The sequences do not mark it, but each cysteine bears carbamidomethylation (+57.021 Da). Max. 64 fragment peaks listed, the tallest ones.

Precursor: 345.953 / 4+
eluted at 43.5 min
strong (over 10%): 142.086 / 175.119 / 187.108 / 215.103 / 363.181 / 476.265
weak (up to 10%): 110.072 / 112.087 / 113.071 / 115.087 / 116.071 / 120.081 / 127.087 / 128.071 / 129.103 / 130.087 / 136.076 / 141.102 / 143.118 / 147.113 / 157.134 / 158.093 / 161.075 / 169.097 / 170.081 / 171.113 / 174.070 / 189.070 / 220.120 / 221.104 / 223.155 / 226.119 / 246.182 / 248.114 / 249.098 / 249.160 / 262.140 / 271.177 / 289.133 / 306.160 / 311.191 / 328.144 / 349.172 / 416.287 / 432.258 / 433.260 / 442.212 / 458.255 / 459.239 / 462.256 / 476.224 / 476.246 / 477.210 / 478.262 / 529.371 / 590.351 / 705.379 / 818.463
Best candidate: IAIQHLDKISDK
Reliability: fairly confident
Modified residues: none
Cleavages seen: 8 of 11
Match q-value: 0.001
Protein match: T-complex protein 1 subunit epsilon (Cct5, P80316)
Position in protein: 143-154
Measured neutral mass: 1379.783 Da
Ions assigned: 147.11 [y1]; 262.14 [y2]; 349.17 [y3]; 462.26 [y4]; 590.35 [y5]; 705.38 [y6]; 818.46 [y7]; 478.26 [y8^2]; 129.10 [y1-H2O]; 130.09 [y1-NH3]; 157.13 [a2]; 110.07 [immonium H]

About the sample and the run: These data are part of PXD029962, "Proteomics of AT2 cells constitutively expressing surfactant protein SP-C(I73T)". Species of origin: Mus musculus. The sample: strain: C57BL/6J; material: isolated lung alveolar type 2 cells; genotype: Sftpc I73T knock-in (I73T/CreERT). Protein digestion was performed with trypsin. Peptides were fragmented with HCD and the spectra were recorded on Q Exactive HF.